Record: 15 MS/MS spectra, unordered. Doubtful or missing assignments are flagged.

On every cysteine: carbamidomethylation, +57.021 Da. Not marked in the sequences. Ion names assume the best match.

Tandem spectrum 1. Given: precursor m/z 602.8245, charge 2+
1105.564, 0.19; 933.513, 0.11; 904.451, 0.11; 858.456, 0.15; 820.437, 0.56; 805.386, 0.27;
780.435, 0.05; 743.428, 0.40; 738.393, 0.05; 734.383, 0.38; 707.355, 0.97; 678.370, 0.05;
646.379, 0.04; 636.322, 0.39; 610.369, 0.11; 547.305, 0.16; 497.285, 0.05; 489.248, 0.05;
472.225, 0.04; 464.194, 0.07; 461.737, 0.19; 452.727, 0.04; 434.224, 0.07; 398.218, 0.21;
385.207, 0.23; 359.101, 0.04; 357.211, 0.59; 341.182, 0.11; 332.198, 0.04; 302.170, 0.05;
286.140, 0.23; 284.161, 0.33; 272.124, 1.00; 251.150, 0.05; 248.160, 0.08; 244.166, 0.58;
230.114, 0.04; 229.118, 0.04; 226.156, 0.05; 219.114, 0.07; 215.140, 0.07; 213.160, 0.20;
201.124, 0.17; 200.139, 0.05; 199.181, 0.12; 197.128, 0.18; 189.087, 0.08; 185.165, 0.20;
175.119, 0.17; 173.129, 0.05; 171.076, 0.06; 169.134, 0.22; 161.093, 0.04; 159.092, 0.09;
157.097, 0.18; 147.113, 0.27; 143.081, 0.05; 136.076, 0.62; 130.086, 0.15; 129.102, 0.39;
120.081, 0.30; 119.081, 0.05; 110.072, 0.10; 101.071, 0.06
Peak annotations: 147.11: y1 +K, 244.17: y2 +P, 489.25: y4 +MN, 636.32: y5 +F, 707.36: y6 +A, 820.44: y7 +I, 933.51: y8 +L, 1105.56: y10 +GD, 157.10: b2 +VG, 272.12: b3 +D, 385.21: b4 +L, 130.09: y1-NH3, 226.16: y2-H2O, 341.18: y3-NH3, 472.23: y4-NH3, 129.10: a2, 357.21: a4, 201.12: internal DL-CO, 219.11: internal AF, 229.12: internal DL, 286.14: internal GDL, 332.20: internal IAF, 464.19: internal AFMN, 120.08: Imm-F
Call: VGDLIAFMNPK [very high]
Mass error: +1.9 ppm
Order not shown by the fragments: M8-N9

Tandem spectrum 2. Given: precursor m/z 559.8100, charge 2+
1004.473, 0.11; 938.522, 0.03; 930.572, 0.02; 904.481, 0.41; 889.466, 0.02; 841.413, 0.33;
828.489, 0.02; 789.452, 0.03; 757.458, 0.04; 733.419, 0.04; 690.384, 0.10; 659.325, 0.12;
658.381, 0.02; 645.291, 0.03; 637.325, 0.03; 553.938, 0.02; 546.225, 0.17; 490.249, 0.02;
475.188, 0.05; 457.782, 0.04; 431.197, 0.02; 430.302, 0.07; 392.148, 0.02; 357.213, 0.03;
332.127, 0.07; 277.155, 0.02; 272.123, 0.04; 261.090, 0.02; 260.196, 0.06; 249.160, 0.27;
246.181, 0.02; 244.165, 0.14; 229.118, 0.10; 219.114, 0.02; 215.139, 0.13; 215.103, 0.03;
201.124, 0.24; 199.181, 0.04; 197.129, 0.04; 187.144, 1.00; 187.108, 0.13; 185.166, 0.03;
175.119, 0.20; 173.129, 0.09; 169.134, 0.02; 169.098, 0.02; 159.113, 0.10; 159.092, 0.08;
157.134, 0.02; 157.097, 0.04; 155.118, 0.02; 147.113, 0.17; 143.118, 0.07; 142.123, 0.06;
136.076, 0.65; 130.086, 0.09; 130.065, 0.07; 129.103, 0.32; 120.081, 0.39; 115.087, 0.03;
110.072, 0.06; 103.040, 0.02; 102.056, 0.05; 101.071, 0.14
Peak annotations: 147.11: y1 +K, 260.20: y2 +L, 430.30: y4 +AV, 690.38: y6 +ME, 789.45: y7 +V, 904.48: y8 +D, 215.14: b2 +TI, 129.10: y1-H2O, 130.09: y1-NH3, 197.13: b2-H2O, 841.41: b8-H2O, 187.14: a2, 332.13: internal MEA, 431.20: internal VMEA, 475.19: internal DVME, 102.06: Imm-E
Call: TIDVMEAVLK [very high]
Mass error: +0.1 ppm
Order not shown by the fragments: T1-I2, M5-E6, A7-V8

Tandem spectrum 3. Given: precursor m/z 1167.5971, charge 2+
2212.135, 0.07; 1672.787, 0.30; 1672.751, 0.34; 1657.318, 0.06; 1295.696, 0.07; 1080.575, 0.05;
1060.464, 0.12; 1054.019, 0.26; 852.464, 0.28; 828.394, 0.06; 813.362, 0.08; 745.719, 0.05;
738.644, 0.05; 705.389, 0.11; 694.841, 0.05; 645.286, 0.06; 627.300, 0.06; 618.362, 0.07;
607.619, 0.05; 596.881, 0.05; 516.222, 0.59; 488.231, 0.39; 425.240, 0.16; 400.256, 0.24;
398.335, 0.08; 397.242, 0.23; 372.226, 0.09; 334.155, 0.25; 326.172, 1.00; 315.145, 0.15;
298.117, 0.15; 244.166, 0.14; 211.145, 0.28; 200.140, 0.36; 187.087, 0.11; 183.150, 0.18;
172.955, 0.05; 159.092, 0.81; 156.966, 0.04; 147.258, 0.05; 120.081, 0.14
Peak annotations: 400.26: y4, 618.36: y6 +AF, 705.39: y7 +S, 852.46: y8 +F, 1080.58: y10 +EV, 200.14: a2, 120.08: Imm-F
Call: NIPLDVSDADLTEVFSAFGPVK [high]
Mass error: +0.2 ppm
Order not shown by the fragments: N1-T12, E13-V14, A17-F18, G19-K22

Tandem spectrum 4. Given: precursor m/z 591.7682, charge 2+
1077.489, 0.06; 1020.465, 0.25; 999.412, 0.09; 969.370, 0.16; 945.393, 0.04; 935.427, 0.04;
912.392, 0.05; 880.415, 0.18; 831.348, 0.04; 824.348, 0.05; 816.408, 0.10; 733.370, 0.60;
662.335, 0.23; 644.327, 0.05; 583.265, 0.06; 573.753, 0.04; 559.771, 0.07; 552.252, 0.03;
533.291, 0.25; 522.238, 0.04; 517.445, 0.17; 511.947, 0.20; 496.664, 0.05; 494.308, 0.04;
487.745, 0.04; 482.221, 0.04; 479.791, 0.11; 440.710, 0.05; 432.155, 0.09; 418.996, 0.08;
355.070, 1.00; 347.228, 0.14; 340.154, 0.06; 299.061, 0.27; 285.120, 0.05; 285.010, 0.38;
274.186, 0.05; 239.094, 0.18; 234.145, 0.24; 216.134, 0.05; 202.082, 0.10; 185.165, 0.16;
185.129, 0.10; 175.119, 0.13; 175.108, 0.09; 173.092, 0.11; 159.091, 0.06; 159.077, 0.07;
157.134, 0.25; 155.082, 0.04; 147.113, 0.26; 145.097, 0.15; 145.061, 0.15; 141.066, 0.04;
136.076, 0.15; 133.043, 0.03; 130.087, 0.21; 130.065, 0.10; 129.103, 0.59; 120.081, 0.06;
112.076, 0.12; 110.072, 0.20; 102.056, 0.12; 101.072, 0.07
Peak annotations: 147.11: y1 +K, 234.15: y2 +S, 347.23: y3 +L, 533.29: y5 +GE, 662.34: y6 +E, 733.37: y7 +A, 880.42: y8 +M[Oxidation], 440.71: y8++, 145.06: b2 +SG, 202.08: b3 +G, 129.10: y1-H2O, 130.09: y1-NH3, 216.13: y2-H2O, 644.33: y6-H2O, 816.41: y8-CH4SO, 482.22: y9-H2O++, 1020.47: y10-H2O, 1077.49: y11-H2O, 285.12: b4-H2O, 432.16: b5-H2O, 559.77: precursor-CH4SO++, 102.06: Imm-E
Call: SGGTM[Oxidation]AEGELSK [very high]
Mass error: -1.3 ppm
Order not shown by the fragments: S1-G2, G8-E9

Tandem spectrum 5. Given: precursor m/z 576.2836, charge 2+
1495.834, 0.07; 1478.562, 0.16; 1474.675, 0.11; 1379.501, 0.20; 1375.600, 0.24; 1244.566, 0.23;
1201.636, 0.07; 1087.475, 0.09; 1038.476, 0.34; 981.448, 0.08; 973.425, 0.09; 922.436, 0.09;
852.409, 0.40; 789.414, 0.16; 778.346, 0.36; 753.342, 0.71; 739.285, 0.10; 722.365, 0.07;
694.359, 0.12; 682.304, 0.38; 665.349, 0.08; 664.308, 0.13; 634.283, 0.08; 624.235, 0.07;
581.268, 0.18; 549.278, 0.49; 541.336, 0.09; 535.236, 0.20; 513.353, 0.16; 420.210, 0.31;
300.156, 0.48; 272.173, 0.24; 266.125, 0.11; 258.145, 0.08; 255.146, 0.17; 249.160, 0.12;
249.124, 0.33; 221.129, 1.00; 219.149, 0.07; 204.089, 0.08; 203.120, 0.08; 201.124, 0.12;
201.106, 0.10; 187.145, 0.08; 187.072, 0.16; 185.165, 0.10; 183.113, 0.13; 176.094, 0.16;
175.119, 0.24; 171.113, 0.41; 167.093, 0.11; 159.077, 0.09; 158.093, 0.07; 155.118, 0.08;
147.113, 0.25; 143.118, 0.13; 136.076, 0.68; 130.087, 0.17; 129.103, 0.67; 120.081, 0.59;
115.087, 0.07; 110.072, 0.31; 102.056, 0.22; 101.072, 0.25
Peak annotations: 147.11: y1 +K, 420.21: y4 +SGE, 535.24: y5 +D, 682.30: y6 +F, 753.34: y7 +A, 852.41: y8 +V, 981.45: y9 +E, 1038.48: y10 +G, 171.11: b2 +LG, 300.16: b3 +E, 129.10: y1-H2O, 130.09: y1-NH3, 258.15: y2-H2O, 143.12: a2, 102.06: Imm-E, 120.08: Imm-F
Call: LGEVAFDSGEK [very high]
Mass error: +1.8 ppm
Order not shown by the fragments: S8-E10

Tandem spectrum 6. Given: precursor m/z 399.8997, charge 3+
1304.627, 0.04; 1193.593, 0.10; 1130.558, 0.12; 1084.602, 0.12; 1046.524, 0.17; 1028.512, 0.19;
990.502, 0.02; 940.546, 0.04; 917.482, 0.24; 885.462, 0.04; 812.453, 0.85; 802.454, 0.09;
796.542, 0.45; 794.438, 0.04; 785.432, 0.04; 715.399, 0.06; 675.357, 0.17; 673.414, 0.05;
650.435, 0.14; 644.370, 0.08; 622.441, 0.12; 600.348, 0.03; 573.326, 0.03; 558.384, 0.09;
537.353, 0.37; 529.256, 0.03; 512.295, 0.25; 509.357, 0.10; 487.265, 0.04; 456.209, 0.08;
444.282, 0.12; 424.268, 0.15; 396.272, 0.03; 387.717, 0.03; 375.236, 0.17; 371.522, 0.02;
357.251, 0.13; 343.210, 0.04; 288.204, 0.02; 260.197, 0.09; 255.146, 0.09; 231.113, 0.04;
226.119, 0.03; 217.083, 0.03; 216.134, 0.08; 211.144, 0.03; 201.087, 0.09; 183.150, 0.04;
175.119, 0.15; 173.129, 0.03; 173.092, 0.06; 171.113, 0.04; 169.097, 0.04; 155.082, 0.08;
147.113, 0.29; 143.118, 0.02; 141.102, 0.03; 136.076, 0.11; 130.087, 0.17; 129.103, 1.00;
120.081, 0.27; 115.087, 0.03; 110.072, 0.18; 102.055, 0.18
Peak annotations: 147.11: y1 +K, 260.20: y2 +L, 357.25: y3 +P, 444.28: y4 +S, 573.33: y5 +E, 715.40: y7 +AA, 812.45: y8 +P, 940.55: y9 +K, 1084.60: y11 +GS, 171.11: b2 +IG, 129.10: y1-H2O, 130.09: y1-NH3, 794.44: y8-H2O, 143.12: a2, 456.21: internal PAAES, 102.06: Imm-E
Call: IGSKPAAESPLK [very high]
Mass error: +0.7 ppm
Order not shown by the fragments: none

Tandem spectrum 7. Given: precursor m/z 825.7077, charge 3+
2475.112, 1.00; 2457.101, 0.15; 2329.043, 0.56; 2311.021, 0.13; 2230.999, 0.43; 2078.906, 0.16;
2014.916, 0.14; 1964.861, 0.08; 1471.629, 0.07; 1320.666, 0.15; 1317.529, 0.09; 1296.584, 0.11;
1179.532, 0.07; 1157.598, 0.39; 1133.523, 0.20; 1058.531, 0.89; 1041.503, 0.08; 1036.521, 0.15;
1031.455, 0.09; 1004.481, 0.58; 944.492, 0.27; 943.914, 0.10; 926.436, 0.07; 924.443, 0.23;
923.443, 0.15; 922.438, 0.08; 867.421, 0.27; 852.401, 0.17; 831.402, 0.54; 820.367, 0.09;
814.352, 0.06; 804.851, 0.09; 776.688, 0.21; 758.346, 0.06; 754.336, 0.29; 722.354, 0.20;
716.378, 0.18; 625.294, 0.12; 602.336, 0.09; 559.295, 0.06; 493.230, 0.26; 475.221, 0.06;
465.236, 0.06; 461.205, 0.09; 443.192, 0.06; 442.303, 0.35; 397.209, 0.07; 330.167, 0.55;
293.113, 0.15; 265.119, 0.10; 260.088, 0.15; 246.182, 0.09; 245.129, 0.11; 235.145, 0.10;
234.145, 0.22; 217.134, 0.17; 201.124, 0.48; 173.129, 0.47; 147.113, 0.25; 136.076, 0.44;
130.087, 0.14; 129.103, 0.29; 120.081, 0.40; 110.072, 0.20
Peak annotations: 147.11: y1 +K, 234.15: y2 +S, 397.21: y3 +Y, 625.29: y5 +NN, 754.34: y6 +E, 867.42: y7 +L, 1004.48: y8 +H, 1133.52: y9 +E, 1296.58: y10 +Y, 943.91: y15++, 2014.92: y16 +K, 2231.00: y18 +SE, 776.69: y19+++ +P, 245.13: b2 +FP, 461.21: b4 +SE, 1179.53: b10, 1471.63: b12 +YE, 804.85: b13++ +H, 1964.86: b16 +LEN, 2078.91: b17 +N, 129.10: y1-H2O, 130.09: y1-NH3, 443.19: b4-H2O, 1031.46: b17-NH3++, 217.13: a2, 2475.11: precursor, 265.12: internal YE-CO, 293.11: internal YE, 110.07: Imm-H, 120.08: Imm-F, 136.08: Imm-Y
Call: FPSEKDQEAFYEHLENNYSK [very high]
Mass error: -0.6 ppm
Order not shown by the fragments: S3-E4, D6-F10

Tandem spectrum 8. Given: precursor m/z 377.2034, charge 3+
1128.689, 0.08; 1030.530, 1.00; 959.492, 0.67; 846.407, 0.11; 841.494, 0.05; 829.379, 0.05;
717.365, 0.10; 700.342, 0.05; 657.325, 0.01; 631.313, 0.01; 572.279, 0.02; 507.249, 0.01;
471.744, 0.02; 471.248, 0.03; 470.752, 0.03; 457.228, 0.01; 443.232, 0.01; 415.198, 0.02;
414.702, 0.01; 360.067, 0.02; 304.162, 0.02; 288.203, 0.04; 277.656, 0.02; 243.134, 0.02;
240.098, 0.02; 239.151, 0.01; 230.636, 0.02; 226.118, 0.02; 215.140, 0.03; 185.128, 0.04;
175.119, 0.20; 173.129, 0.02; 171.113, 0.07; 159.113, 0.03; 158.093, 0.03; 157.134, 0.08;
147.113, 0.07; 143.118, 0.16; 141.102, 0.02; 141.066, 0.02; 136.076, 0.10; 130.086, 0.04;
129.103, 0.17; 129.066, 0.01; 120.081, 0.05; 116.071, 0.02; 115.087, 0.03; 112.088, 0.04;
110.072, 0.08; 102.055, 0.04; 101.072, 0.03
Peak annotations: 175.12: y1 +R, 304.16: y2 +E, 230.64: y3++ +R, 717.37: y5 +QE, 846.41: y6 +E, 959.49: y7 +L, 1030.53: y8 +A, 171.11: b2 +VA, 158.09: y1-NH3, 443.23: y3-NH3, 572.28: y4-NH3, 700.34: y5-NH3, 829.38: y6-NH3, 414.70: y6-H2O++, 415.20: y6-NH3++, 471.25: y7-H2O++, 143.12: a2, 157.13: internal AL-CO, 185.13: internal AL, 215.14: internal LE-CO, 243.13: internal LE, 101.07: Imm-Q, 102.06: Imm-E, 112.09: Imm-R-NH3
Call: VALEQERER [very high]
Mass error: -0.3 ppm
Order not shown by the fragments: Q5-E6

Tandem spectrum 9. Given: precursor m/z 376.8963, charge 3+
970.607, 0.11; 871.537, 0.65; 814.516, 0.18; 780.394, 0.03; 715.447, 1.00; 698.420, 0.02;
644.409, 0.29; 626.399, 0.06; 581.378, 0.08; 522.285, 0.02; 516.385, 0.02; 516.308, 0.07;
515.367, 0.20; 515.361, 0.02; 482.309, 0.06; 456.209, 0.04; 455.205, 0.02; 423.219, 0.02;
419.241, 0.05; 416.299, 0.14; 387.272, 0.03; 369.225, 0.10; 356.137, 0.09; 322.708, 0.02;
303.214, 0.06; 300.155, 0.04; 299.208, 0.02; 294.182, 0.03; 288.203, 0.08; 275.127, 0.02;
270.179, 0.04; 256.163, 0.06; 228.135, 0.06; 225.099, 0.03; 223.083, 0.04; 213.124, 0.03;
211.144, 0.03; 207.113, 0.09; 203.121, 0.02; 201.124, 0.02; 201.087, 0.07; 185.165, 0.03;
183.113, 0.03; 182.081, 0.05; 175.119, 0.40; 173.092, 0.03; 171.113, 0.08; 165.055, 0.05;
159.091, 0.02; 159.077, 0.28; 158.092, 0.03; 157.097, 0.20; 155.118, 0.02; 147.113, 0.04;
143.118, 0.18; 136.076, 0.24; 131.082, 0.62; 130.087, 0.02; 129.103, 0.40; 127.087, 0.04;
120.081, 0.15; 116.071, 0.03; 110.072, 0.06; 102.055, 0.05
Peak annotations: 175.12: y1 +R, 303.21: y2 +K, 416.30: y3 +L, 515.37: y4 +V, 644.41: y5 +E, 322.71: y5++, 715.45: y6 +A, 814.52: y7 +V, 871.54: y8 +G, 970.61: y9 +V, 159.08: b2 +SA, 158.09: y1-NH3, 626.40: y5-H2O, 698.42: y6-NH3, 131.08: a2, 129.10: internal VG-CO, 143.12: internal AV-CO, 157.10: internal VG, 171.11: internal AV, 173.09: internal AE-CO, 201.09: internal AE, 228.14: internal AVG, 256.16: internal VGV, 300.16: internal VAE, 102.06: Imm-E
Call: SAVGVAEVLKR [very high]
Mass error: +0.7 ppm
Order not shown by the fragments: S1-A2

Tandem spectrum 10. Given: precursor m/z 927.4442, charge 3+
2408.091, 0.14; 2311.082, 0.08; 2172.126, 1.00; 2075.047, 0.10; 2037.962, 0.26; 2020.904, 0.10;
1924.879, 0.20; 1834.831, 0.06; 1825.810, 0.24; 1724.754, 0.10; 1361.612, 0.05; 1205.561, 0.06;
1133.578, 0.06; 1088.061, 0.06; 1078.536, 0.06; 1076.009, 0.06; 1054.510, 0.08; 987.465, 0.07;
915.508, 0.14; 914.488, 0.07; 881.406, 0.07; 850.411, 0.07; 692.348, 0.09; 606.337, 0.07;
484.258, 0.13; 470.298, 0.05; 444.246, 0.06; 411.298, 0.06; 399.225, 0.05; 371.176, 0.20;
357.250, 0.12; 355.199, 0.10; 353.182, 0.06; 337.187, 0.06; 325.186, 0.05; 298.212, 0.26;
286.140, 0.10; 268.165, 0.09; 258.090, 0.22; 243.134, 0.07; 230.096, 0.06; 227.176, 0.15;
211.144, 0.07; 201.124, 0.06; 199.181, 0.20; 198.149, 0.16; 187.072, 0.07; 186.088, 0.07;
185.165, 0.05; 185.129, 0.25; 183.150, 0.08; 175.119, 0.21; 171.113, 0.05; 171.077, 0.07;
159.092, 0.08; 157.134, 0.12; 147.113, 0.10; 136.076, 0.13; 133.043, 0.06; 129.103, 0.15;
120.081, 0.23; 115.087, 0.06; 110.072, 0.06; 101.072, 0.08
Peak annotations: 175.12: y1 +R, 692.35: y5, 1361.61: y11, 1724.75: y14 +SEF, 1825.81: y15 +T, 1924.88: y16 +V, 2037.96: y17 +L, 1076.01: y18++ +I, 2311.08: y19 +C, 2408.09: y20 +P, 185.13: b2 +LA, 1054.51: y9-CH4SO, 2020.90: y17-NH3, 268.17: b3-H2O, 355.20: b4-H2O, 157.13: a2, 286.14: internal TSP, 371.18: internal PCI, 484.26: internal PCIL, 101.07: Imm-Q, 110.07: Imm-H, 120.08: Imm-F, 133.04: Imm-C(cam), 159.09: Imm-W
Call: LATSPCILVTSEFGWSAHMEQIM[Oxidation]R [moderate] / LATSPCILVTSEFGWSAHM[Oxidation]EQIMR [very low]
These differ only in where the modification sits.

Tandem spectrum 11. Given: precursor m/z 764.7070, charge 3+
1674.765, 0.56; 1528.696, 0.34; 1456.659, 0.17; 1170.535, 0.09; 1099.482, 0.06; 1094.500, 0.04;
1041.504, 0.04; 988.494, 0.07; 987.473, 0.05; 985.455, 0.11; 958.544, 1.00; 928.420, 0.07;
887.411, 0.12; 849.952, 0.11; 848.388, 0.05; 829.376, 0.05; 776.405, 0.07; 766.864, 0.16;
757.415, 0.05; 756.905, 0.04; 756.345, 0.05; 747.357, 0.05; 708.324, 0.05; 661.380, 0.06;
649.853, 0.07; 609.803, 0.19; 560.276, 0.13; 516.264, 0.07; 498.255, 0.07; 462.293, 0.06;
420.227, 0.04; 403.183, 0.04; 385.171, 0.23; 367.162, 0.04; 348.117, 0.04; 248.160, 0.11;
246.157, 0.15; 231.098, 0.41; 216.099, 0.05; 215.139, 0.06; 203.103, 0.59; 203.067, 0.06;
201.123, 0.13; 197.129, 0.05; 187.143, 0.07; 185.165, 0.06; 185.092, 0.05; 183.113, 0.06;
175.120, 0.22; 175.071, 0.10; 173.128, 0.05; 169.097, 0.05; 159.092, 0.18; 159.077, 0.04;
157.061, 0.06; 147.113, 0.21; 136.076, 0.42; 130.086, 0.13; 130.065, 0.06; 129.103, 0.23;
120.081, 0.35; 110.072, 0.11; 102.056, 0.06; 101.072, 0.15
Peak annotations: 147.11: y1 +K, 248.16: y2 +T, 462.29: y4 +TL, 649.85: y12++, 756.91: y14++ +TI, 849.95: y15++ +W, 231.10: b2 +TE, 129.10: y1-H2O, 130.09: y1-NH3, 203.10: a2, 102.06: Imm-E, 110.07: Imm-H, 159.09: Imm-W
Call: TEESM[Oxidation]WTIEDGHTVVVTLTK [high]
Mass error: +0.0 ppm
Order not shown by the fragments: T1-E2, E3-M5, T7-I8, E9-V16, T17-L18

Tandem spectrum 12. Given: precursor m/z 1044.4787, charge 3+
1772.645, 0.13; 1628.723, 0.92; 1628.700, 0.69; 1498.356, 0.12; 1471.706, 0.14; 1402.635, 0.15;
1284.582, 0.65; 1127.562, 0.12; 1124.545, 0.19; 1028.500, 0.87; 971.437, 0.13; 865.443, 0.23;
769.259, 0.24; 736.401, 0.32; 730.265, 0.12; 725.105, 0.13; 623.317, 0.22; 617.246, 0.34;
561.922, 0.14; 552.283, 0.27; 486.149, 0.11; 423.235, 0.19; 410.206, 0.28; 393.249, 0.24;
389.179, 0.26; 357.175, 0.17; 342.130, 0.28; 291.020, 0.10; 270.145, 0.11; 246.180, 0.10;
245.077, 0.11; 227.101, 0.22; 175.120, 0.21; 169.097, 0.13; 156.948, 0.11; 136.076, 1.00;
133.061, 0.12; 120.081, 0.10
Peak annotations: 175.12: y1 +R, 423.24: y3 +FT, 552.28: y4 +E, 623.32: y5 +A, 736.40: y6 +I, 865.44: y7 +E, 1028.50: y8 +Y, 1402.64: y11 +DCV, 1628.72: y13 +PE, 357.18: b4, 410.21: b5-H2O, 169.10: internal AP, 227.10: internal PE, 245.08: internal ED, 342.13: internal PED, 120.08: Imm-F, 136.08: Imm-Y
Call: TSAPAPGTAESPVSSYPEDCVYEIAEFTR [high]
Mass error: +2.1 ppm
Order not shown by the fragments: T1-P4, A5-Y16, P17-E18, D19-V21, F27-T28

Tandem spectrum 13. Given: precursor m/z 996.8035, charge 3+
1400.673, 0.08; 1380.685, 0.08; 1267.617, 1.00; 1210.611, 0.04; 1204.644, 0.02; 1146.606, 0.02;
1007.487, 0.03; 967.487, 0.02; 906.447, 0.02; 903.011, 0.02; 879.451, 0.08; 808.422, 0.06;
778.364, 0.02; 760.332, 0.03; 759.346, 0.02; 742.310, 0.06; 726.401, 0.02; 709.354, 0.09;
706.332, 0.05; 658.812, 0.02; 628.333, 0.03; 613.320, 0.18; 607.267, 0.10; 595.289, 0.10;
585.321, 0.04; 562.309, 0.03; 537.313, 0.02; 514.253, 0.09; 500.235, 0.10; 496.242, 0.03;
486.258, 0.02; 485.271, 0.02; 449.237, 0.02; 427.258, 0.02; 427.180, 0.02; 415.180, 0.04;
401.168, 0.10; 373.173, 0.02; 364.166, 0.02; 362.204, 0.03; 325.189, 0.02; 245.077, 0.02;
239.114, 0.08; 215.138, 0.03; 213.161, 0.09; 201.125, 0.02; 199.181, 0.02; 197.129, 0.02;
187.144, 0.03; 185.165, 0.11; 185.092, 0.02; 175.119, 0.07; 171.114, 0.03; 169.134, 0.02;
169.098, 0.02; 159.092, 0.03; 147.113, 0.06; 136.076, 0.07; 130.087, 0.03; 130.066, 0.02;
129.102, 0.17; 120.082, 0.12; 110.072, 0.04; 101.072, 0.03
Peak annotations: 147.11: y1 +K, 362.20: y3 +SQ, 449.24: y4 +S, 562.31: y5 +L, 709.35: y6 +M[Oxidation], 808.42: y7 +V, 879.45: y8 +A, 1210.61: y11 +PSF, 1267.62: y12 +G, 129.10: y1-H2O, 130.09: y1-NH3, 759.35: b7-H2O, 760.33: b7-NH3, 101.07: a1, 171.11: internal AV, 185.09: internal PS, 187.14: internal TI-CO, 197.13: internal TI-H2O, 201.13: internal VT, 215.14: internal TI, 245.08: internal DE, 120.08: Imm-F
Call: QEASM[Oxidation]TILDEVTLNCGPSFAVM[Oxidation]LSSQK [high]
Mass error: -1.3 ppm
Order not shown by the fragments: Q1-C15, P17-F19, S25-Q26

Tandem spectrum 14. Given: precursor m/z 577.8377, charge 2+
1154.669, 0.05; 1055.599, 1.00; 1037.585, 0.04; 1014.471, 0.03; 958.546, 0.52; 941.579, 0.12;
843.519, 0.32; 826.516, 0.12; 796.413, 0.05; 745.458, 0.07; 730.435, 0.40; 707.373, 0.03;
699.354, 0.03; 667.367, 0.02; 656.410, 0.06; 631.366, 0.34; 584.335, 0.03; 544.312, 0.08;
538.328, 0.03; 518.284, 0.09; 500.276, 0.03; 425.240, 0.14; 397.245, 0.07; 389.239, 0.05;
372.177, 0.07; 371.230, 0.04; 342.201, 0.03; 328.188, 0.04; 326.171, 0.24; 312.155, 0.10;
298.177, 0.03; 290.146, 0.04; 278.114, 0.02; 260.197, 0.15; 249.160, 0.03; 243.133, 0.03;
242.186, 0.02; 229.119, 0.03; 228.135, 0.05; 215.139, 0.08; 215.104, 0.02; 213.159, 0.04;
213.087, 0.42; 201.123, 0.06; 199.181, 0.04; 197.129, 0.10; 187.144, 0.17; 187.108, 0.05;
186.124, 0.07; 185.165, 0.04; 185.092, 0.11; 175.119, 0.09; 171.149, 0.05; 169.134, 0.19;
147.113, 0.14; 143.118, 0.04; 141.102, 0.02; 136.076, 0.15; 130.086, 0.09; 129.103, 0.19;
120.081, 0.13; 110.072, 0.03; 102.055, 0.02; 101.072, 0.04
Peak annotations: 147.11: y1 +K, 260.20: y2 +L, 389.24: y3 +E, 518.28: y4 +E, 631.37: y5 +L, 730.44: y6 +V, 843.52: y7 +I, 958.55: y8 +D, 1055.60: y9 +P, 197.13: b2 +VP, 312.16: b3 +D, 425.24: b4 +I, 129.10: y1-H2O, 130.09: y1-NH3, 242.19: y2-H2O, 371.23: y3-H2O, 500.28: y4-H2O, 1037.59: y9-H2O, 169.13: a2, 397.25: a4, 1154.67: precursor, 185.09: internal PD-CO, 185.17: internal IV-CO, 201.12: internal DI-CO, 213.09: internal PD, 213.16: internal IV, 215.14: internal LE-CO, 229.12: internal DI, 243.13: internal LE, 326.17: internal PDI, 328.19: internal DIV, 342.20: internal VLE, 372.18: internal LEE, 538.33: internal PDIVL, 667.37: internal PDIVLE, 102.06: Imm-E
Call: VPDIVLEELK [very high]
Mass error: +1.2 ppm
Order not shown by the fragments: none

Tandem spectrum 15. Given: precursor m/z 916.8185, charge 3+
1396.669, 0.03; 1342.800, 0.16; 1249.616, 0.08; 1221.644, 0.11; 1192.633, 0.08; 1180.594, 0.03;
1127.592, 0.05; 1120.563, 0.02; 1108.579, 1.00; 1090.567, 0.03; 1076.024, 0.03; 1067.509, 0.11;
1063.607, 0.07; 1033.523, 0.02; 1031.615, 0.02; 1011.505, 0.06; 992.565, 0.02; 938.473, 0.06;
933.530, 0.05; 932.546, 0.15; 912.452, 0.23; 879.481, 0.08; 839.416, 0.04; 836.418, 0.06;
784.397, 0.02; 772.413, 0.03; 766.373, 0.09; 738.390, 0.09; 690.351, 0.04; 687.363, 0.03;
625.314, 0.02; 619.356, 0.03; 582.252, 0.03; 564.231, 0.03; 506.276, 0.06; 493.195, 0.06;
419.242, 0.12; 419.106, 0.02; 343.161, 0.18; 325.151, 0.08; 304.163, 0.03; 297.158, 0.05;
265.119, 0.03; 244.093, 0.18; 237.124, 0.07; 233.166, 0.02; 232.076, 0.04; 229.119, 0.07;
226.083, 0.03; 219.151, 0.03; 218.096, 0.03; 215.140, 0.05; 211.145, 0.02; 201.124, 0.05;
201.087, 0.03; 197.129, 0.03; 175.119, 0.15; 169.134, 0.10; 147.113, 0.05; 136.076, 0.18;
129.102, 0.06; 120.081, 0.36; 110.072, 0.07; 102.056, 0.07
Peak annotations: 175.12: y1 +R, 419.24: y3 +PF, 738.39: y6 +GYV, 912.45: y8 +SS, 506.28: y9++ +V, 1108.58: y10 +P, 1221.64: y11 +L, 839.42: b8, 938.47: b9 +V, 1067.51: b10 +E, 1180.59: b11 +L, 1090.57: y10-H2O, 1249.62: b12-H2O, 625.31: b12-H2O++, 1396.67: b13-H2O, 169.13: internal PV-CO, 197.13: internal PV, 201.09: internal AE, 201.12: internal LS, 211.15: internal LP, 229.12: internal EV, 102.06: Imm-E, 110.07: Imm-H, 120.08: Imm-F, 136.08: Imm-Y
Call: TMHLGVAEVELSFLLPVSSGYVPFR [high]
Mass error: -0.7 ppm
Order not shown by the fragments: T1-E8, S12-L14, G20-V22, P23-F24

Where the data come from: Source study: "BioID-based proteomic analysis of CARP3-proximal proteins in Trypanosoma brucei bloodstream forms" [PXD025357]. The sample analysed here came from Trypanosoma brucei. Proteolytic enzyme: trypsin. Tandem mass spectra were obtained on Q Exactive. Fragment m/z values are singly charged equivalents where a charge could be assigned, and as recorded otherwise.